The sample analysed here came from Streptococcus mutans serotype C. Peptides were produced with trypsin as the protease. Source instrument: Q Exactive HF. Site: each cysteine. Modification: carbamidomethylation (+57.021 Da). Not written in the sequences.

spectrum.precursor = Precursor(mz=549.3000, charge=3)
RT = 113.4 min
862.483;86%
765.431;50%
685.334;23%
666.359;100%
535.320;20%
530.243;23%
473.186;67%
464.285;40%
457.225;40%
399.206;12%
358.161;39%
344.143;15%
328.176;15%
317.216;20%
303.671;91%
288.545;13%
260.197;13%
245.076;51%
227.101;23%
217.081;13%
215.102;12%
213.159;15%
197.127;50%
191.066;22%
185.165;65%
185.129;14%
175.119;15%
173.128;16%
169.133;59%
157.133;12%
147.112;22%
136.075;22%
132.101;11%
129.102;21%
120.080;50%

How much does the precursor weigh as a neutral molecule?
1644.878 Da, where the mass equals 3 times (m/z − 1.00728).

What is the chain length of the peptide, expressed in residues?
Residue count: 15.

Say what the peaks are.
y1 = 147.112, y2 = 260.197, y3 = 317.216, y4 = 464.285, y5 = 535.320, y6 = 666.359, y7 = 765.431, y8 = 862.483, b2 = 213.159, b4 = 457.225, b6 = 685.334, y1-H2O = 129.102, a2 = 185.165, VP-CO internal = 169.133, VP internal = 197.127, VD internal = 215.102, DE-CO internal = 217.081, DE internal = 245.076, VDE internal = 344.143, DEL internal = 358.161, PVMA internal = 399.206, DELD internal = 473.186, imm(F) = 120.080

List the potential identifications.
IVDELDVPVMAFGLK, 99%

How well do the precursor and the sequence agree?
theoretical_mz=549.3005; error=-0.9 ppm.

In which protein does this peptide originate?
Thymidine kinase (tdk, Q8DU63), residues 104 to 118.